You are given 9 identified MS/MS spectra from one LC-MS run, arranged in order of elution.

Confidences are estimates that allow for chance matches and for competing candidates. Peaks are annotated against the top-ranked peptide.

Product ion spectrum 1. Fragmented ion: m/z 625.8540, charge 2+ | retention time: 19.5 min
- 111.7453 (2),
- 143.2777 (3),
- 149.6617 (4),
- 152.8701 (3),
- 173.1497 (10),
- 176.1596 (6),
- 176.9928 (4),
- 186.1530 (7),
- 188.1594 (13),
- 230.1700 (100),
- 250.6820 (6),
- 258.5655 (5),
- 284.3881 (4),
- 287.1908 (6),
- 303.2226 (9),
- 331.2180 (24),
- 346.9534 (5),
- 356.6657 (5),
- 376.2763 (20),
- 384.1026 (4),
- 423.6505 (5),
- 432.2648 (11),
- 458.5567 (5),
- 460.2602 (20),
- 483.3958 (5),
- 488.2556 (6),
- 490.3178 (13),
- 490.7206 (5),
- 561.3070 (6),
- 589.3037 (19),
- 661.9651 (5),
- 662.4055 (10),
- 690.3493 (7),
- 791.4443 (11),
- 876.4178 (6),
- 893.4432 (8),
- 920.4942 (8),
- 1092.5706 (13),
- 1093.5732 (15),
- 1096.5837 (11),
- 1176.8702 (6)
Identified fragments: y(1) = 376.2763, y(5) = 791.4443, y(6) = 920.4942, b(1) = 331.2180, b(2) = 460.2602, b(3) = 561.3070, b(4) = 690.3493, a(1) = 303.2226, a(2) = 432.2648, tag ion = 230.1700
Sequence: (tmt)-TETEGQK(tmt)
Match confidence: 95%
Also possible: none
Monoisotopic mass: 1249.6920 Da
Precursor error: +1.2 ppm
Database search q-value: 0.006

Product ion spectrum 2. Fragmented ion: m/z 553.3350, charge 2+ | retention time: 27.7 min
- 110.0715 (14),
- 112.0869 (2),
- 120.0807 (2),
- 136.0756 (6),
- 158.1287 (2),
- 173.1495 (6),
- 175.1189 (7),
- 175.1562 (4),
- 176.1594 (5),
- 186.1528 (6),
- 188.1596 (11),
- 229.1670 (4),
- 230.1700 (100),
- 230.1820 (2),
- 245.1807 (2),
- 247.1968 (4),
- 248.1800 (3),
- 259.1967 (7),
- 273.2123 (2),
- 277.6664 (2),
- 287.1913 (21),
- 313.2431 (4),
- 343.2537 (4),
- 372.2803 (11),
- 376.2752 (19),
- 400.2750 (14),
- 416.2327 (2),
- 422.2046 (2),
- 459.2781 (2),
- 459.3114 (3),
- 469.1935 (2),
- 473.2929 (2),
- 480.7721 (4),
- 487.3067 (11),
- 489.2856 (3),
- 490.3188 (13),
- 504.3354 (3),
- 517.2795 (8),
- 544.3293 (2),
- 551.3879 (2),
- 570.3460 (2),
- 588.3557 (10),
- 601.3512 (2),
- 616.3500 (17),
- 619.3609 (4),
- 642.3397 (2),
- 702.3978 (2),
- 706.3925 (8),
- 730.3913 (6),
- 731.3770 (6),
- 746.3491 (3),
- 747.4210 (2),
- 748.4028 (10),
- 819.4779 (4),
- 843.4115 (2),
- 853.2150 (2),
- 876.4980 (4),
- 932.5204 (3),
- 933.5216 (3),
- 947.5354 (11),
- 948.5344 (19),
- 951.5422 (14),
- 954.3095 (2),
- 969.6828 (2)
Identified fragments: y(1) = 376.2752, y(4) = 619.3609, y(5) = 706.3925, y(6) = 819.4779, b(1) = 287.1913, b(2) = 400.2750, b(3) = 487.3067, b(4) = 544.3293, b(5) = 601.3512, b(6) = 730.3913, a(1) = 259.1967, a(2) = 372.2803, a(3) = 459.3114, a(6) = 702.3978, tag ion = 230.1700
Sequence: (tmt)-GISGGEK(tmt)
Match confidence: 99%
Also possible: none
Monoisotopic mass: 1104.6545 Da
Precursor error: +0.9 ppm
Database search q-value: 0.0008

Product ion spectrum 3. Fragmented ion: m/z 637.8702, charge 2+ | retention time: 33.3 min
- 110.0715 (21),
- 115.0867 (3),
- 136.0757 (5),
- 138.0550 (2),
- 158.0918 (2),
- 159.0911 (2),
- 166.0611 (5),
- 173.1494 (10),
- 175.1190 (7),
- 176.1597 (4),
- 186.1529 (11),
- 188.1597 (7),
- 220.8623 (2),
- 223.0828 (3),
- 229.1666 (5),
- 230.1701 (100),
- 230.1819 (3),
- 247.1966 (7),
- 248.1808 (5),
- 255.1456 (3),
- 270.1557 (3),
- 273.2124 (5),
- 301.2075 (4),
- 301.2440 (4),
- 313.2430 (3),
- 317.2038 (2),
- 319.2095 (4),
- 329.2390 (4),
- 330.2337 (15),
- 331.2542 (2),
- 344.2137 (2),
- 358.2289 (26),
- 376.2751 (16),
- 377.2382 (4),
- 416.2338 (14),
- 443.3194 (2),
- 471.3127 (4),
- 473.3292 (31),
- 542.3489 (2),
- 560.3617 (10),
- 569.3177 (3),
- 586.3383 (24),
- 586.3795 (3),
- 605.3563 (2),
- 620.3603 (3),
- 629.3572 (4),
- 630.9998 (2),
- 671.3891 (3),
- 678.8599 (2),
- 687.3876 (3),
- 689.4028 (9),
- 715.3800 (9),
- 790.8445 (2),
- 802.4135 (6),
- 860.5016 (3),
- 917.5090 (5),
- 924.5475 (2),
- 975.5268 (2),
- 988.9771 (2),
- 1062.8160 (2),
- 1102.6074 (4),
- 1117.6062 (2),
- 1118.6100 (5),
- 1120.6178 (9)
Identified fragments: y(1) = 376.2751, y(2) = 473.3292, y(3) = 560.3617, y(4) = 689.4028, y(6) = 917.5090, b(1) = 358.2289, b(2) = 471.3127, b(3) = 586.3383, b(4) = 715.3800, b(5) = 802.4135, y(3)-H2O = 542.3489, y(4)-H2O = 671.3891, b(3)-NH3 = 569.3177, a(1) = 330.2337, a(2) = 443.3194, a(4) = 687.3876, parent-NH3(2+) = 629.3572, tag ion = 230.1701
Sequence: (tmt)-QLDESPK(tmt)
Match confidence: 99%
Also possible: none
Monoisotopic mass: 1273.7284 Da
Precursor error: -2.0 ppm
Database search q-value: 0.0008
Species: Pisum sativum

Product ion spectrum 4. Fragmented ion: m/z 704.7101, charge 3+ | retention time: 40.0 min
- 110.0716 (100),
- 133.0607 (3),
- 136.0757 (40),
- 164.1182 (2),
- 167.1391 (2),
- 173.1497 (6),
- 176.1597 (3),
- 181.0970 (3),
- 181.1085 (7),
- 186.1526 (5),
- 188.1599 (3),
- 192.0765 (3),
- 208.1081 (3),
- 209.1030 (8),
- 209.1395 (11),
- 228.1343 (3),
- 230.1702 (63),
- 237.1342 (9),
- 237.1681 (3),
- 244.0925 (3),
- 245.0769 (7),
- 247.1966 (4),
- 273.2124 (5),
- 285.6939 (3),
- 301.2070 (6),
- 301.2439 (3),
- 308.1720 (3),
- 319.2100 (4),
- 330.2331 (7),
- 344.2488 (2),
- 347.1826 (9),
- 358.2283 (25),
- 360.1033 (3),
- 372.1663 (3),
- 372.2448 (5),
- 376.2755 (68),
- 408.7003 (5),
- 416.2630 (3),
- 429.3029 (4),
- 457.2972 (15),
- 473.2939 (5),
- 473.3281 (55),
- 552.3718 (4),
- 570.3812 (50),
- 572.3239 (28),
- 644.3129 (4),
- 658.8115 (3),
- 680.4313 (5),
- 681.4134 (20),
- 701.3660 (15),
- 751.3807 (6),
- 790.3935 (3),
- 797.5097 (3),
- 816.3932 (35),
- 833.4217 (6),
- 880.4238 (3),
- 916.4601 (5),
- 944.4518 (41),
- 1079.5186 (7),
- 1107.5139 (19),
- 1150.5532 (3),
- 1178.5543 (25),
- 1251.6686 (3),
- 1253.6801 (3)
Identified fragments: y(1) = 376.2755, y(2) = 473.3281, y(2)(2+) = 237.1681, y(3) = 570.3812, y(3)(2+) = 285.6939, y(5) = 797.5097, b(1) = 358.2283, b(2) = 457.2972, b(3) = 572.3239, b(4) = 701.3660, b(5) = 816.3932, b(6) = 944.4518, b(7) = 1107.5139, b(8) = 1178.5543, y(3)-H2O = 552.3718, y(4)-H2O = 680.4313, y(4)-NH3 = 681.4134, a(1) = 330.2331, a(2) = 429.3029, a(6) = 916.4601, a(7) = 1079.5186, a(8) = 1150.5532, int. AH-CO = 181.1085, int. AH = 209.1030, int. HV-CO = 209.1395, int. VQ = 228.1343, int. HV = 237.1342, int. DQ = 244.0925, int. DE = 245.0769, int. AHV = 308.1720, int. DED = 360.1033, int. YAH = 372.1663, H immonium = 110.0716, Y immonium = 136.0757, tag ion = 230.1702
Sequence: (tmt)-QVDEDQYAHVQPPK(tmt)
Match confidence: 99%
Also possible: none
Monoisotopic mass: 2111.1053 Da
Precursor error: +1.5 ppm
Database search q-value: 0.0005
Species: Pisum sativum

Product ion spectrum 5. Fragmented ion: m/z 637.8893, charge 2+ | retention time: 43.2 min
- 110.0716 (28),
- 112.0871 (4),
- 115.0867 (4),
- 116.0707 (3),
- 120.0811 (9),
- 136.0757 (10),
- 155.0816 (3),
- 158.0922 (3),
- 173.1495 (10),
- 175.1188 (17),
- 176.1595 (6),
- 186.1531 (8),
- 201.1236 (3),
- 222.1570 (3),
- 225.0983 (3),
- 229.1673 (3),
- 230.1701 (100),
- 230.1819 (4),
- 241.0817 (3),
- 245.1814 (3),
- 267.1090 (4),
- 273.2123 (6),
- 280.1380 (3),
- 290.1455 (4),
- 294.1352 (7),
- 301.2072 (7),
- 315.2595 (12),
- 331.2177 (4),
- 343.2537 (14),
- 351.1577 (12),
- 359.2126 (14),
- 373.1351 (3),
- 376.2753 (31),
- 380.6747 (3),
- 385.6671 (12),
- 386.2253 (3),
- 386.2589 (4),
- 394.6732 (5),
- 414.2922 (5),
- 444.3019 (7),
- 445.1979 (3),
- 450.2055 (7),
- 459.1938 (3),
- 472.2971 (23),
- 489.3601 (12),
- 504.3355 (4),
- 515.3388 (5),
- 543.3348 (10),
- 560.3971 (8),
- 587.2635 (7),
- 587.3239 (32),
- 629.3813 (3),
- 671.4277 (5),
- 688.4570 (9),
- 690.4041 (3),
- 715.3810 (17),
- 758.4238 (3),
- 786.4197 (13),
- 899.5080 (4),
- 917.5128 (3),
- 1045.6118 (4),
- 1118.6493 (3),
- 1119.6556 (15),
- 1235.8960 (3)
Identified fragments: y(1) = 376.2753, y(2) = 489.3601, y(3) = 560.3971, y(4) = 688.4570, b(1) = 343.2537, b(2) = 472.2971, b(3) = 587.3239, b(4) = 715.3810, b(5) = 786.4197, b(6) = 899.5080, y(4)-NH3 = 671.4277, a(1) = 315.2595, a(2) = 444.3019, a(5) = 758.4238, parent-NH3(2+) = 629.3813, int. EDQ = 373.1351, tag ion = 230.1701
Sequence: (tmt)-LEDQALK(tmt)
Match confidence: 99%
Also possible: none
Monoisotopic mass: 1273.7647 Da
Precursor error: -0.5 ppm
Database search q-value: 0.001
Species: Pisum sativum

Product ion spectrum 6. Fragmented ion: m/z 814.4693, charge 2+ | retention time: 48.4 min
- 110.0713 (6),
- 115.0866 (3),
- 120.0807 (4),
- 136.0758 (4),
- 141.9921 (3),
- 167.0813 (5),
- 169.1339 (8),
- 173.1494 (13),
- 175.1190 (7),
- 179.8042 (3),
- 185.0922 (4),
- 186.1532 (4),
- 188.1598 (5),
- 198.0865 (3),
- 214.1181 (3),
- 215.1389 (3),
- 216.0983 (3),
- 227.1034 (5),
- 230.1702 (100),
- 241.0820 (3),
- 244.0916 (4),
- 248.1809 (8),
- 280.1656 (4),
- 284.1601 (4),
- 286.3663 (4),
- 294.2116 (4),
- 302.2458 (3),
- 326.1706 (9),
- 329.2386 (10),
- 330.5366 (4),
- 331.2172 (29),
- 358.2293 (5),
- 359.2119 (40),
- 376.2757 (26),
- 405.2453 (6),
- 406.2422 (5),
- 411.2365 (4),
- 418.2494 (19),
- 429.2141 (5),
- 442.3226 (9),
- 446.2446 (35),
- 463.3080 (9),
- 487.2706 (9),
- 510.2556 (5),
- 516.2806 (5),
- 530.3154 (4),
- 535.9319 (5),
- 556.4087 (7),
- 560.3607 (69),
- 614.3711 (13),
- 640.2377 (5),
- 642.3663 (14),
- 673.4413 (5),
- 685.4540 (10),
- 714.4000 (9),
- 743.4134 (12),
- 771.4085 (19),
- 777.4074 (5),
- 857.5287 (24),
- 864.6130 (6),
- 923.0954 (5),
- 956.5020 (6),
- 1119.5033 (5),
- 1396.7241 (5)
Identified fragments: y(1) = 376.2757, y(2) = 463.3080, y(3) = 560.3607, y(4) = 673.4413, y(6) = 857.5287, b(1) = 359.2119, b(2) = 446.2446, b(4) = 642.3663, b(5) = 771.4085, a(1) = 331.2172, a(2) = 418.2494, a(4) = 614.3711, a(5) = 743.4134, int. SP-H2O = 167.0813, int. SP = 185.0922, int. EP = 227.1034, int. SPV = 284.1601, int. PVE = 326.1706, int. PVEPS = 510.2556, tag ion = 230.1702
Sequence: (tmt)-ESPVEPSLPSK(tmt)
Match confidence: 99%
Also possible: none
Monoisotopic mass: 1626.9234 Da
Precursor error: +0.4 ppm
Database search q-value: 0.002

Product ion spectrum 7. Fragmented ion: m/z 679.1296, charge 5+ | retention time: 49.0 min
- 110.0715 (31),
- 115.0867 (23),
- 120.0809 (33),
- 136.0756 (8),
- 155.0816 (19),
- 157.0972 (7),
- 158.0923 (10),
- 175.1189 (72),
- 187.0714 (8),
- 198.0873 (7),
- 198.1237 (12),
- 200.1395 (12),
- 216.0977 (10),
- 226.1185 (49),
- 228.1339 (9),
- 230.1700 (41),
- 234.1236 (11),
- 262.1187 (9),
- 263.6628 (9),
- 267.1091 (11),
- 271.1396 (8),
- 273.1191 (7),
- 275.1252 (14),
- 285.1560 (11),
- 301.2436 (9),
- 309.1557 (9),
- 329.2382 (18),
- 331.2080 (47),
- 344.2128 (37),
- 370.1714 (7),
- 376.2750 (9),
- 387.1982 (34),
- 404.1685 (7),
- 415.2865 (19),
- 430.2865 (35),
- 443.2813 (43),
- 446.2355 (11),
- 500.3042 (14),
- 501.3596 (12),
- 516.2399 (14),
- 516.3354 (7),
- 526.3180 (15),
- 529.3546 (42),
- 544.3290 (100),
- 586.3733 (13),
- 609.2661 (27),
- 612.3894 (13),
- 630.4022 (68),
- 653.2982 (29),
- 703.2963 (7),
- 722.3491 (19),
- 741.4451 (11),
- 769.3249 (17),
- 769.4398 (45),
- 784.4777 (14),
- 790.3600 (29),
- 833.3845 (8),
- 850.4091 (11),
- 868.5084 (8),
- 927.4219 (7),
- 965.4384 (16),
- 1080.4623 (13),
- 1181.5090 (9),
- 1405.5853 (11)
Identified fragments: y(1) = 175.1189, y(3) = 387.1982, y(4) = 516.2399, y(5) = 653.2982, y(6) = 790.3600, y(7) = 927.4219, y(11) = 1405.5853, y(11)(2+) = 703.2963, b(1) = 344.2128, b(2) = 443.2813, b(3) = 544.3290, b(5) = 769.4398, b(6) = 868.5084, y(1)-NH3 = 158.0923, y(2)-NH3 = 273.1191, y(3)-NH3 = 370.1714, b(3)-H2O = 526.3180, a(2) = 415.2865, a(3) = 516.3354, a(5) = 741.4451, int. GV = 157.0972, int. GE = 187.0714, int. TN-H2O = 198.0873, int. PQ-CO = 198.1237, int. QV-CO = 200.1395, int. TN = 216.0977, int. PQ = 226.1185, int. QV = 228.1339, int. NF-CO = 234.1236, int. NF = 262.1187, int. HE = 267.1091, int. GVN = 271.1396, int. HH = 275.1252, int. VQG = 285.1560, int. HHE = 404.1685, H immonium = 110.0715, F immonium = 120.0809, Y immonium = 136.0756, tag ion = 230.1700
Sequence: (tmt)-NVTPQVQGVNFGGTNIMGEEYHHHEPDR
Match confidence: 90%
Also possible: none
Monoisotopic mass: 3390.6003 Da
Precursor error: +3.3 ppm
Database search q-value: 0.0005
Species: Pisum sativum

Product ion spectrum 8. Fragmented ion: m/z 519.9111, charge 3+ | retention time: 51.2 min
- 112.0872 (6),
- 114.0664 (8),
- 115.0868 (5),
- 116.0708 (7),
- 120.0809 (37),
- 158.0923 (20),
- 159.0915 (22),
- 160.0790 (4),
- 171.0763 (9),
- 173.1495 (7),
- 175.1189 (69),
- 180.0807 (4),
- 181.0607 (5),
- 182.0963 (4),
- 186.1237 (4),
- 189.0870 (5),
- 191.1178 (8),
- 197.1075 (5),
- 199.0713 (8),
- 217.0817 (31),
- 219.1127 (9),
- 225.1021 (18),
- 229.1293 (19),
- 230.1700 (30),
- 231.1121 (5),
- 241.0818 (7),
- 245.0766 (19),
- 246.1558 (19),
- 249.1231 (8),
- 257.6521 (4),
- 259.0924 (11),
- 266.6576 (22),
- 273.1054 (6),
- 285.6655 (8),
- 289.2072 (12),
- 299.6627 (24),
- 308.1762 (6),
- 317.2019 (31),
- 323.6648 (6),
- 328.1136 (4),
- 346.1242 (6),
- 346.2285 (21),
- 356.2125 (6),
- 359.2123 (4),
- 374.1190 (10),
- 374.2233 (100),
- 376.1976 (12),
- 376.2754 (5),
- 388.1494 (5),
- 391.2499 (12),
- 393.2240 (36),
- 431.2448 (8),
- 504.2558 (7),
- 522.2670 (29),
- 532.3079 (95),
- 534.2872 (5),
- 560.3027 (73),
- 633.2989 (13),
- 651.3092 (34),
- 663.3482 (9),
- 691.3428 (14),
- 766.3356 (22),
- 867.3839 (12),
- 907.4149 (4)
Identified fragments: y(1) = 175.1189, y(2) = 246.1558, y(3) = 393.2240, y(4) = 522.2670, y(5) = 651.3092, y(6) = 766.3356, y(7) = 867.3839, b(1) = 317.2019, b(2) = 374.2233, b(3) = 560.3027, b(4) = 691.3428, b(6) = 907.4149, y(1)-NH3 = 158.0923, y(2)-NH3 = 229.1293, y(3)-NH3 = 376.1976, y(4)-H2O = 504.2558, y(5)-H2O = 633.2989, b(2)-H2O = 356.2125, a(1) = 289.2072, a(2) = 346.2285, a(3) = 532.3079, a(4) = 663.3482, int. TD-CO = 189.0870, int. FA-CO = 191.1178, int. TD-H2O = 199.0713, int. TD = 217.0817, int. FA = 219.1127, int. EE-H2O = 241.0818, int. DE = 245.0766, int. EE = 259.0924, int. TDE-H2O = 328.1136, int. TDE = 346.1242, int. DEE = 374.1190, R-NH3 immonium = 112.0872, F immonium = 120.0809, W immonium = 159.0915, tag ion = 230.1700
Sequence: (tmt)-SGWMTDEEFAR
Match confidence: 99%
Also possible: none
Monoisotopic mass: 1556.7132 Da
Precursor error: -1.1 ppm
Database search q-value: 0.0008

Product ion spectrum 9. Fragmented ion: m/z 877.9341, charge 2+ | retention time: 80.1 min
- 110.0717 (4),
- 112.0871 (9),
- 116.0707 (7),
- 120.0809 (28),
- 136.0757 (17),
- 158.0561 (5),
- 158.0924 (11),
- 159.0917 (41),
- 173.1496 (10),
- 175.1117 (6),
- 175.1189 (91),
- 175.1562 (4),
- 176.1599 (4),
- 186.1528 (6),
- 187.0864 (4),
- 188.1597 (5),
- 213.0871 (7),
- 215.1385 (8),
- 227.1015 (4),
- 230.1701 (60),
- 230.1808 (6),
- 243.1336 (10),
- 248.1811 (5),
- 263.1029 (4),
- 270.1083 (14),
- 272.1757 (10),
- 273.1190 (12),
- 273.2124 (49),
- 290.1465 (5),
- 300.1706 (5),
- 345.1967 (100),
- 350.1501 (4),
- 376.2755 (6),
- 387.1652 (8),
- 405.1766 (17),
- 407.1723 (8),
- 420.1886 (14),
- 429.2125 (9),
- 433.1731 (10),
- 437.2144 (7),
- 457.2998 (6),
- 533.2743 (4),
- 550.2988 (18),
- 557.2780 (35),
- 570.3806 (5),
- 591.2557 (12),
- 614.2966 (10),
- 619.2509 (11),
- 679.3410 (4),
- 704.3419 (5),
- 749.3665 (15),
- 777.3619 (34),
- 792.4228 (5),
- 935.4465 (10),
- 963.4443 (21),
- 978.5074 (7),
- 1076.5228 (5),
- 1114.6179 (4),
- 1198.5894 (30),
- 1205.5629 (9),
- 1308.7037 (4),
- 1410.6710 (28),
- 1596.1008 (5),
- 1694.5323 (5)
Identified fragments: y(1) = 175.1189, y(2) = 290.1465, y(3) = 437.2144, y(4) = 550.2988, y(5) = 679.3410, y(6) = 792.4228, y(7) = 978.5074, y(9) = 1198.5894, y(11) = 1410.6710, b(1) = 345.1967, b(3) = 557.2780, b(4) = 614.2966, b(5) = 777.3619, b(6) = 963.4443, b(7) = 1076.5228, b(8) = 1205.5629, y(1)-NH3 = 158.0924, y(2)-NH3 = 273.1190, y(3)-NH3 = 420.1886, y(4)-NH3 = 533.2743, a(5) = 749.3665, a(6) = 935.4465, int. PD = 213.0871, int. IE-CO = 215.1385, int. IE = 243.1336, int. FD = 263.1029, int. PDG = 270.1083, int. WI-CO = 272.1757, int. WI = 300.1706, int. YW = 350.1501, int. GYW = 407.1723, int. WIE = 429.2125, int. PDGY = 433.1731, int. PDGYW = 619.2509, R-NH3 immonium = 112.0871, F immonium = 120.0809, Y immonium = 136.0757, W immonium = 159.0917, tag ion = 230.1701
Sequence: (tmt)-DPDGYWIEIFDR
Match confidence: 99%
Also possible: none
Monoisotopic mass: 1753.8514 Da
Precursor error: +1.3 ppm
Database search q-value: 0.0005
Species: Pisum sativum

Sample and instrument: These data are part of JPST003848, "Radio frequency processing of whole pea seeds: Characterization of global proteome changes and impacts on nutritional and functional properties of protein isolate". Source species: Lathyrus oleraceus subsp. oleraceus. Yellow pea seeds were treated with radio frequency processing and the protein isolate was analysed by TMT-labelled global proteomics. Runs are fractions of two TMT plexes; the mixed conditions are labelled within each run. Experimental condition: material: seed protein isolate. Digestion enzyme: trypsin. Spectra from Q Exactive, fragmentation method HCD.